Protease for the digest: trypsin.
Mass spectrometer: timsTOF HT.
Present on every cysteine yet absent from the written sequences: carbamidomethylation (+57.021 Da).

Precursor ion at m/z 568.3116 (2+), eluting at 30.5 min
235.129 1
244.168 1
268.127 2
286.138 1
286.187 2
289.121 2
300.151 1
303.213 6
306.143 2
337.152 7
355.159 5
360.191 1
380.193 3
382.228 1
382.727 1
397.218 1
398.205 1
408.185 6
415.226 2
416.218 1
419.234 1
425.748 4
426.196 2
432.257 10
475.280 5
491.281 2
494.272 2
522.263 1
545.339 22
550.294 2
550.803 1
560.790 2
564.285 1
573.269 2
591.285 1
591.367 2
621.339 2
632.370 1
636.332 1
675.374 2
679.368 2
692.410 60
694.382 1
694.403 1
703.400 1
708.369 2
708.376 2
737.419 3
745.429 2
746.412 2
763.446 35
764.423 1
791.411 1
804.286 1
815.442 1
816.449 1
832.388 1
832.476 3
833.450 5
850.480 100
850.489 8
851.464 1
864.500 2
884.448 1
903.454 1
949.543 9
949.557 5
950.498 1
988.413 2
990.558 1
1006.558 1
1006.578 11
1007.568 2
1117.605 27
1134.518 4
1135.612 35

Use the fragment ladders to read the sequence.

Given a precursor m/z of 568.3116 and a charge of 2+, the neutral mass equals 1134.609 Da.

Here is the y series, read from the C-terminus and starting from water plus a proton (19.018):
y2 303.213: +284.195 = possibly K + R (order not shown)
y3 432.257: +129.044 = E
y4 545.339: +113.082 = L/I
y5 692.410: +147.071 = F
y6 763.446: +71.036 = A
y7 850.480: +87.034 = S
y8 949.543: +99.063 = V
y9 1006.578: +57.035 = G
Remainder from the last y ion to MH+: 129.04 = E

b series, N-terminal residue first, counted from a proton (1.007):
b 286.138: +285.131 = possibly E + R, or V + W (order not shown)
b 591.285: +305.147 = a gap of unknown composition

From these steps alone: EGVSAFLE{284.195}. Any L could be I.

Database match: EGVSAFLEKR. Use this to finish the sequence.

284.195 Da is KR, whose residues add up to 284.196.
The whole peptide comes to 1134.603 Da, against 1134.609 measured.

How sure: 99%
Peak annotations: 268.127 = b(3)-18; 286.138 = b(3); 286.187 = y(2)-17; 303.213 = y(2); 306.143 = internal SAF; 355.159 = b(4)-18; 382.228 = y(6)^2; 415.226 = y(3)-17; 425.748 = y(7)^2; 426.196 = b(5)-18; 432.257 = y(3); 475.280 = y(8)^2; 545.339 = y(4); 573.269 = b(6)-18; 591.285 = b(6); 675.374 = y(5)-17; 692.410 = y(5); 745.429 = y(6)-18; 746.412 = y(6)-17; 763.446 = y(6); 832.476 = y(7)-18; 833.450 = y(7)-17; 850.480 = y(7); 949.543 = y(8); 1006.578 = y(9); 1135.612 = p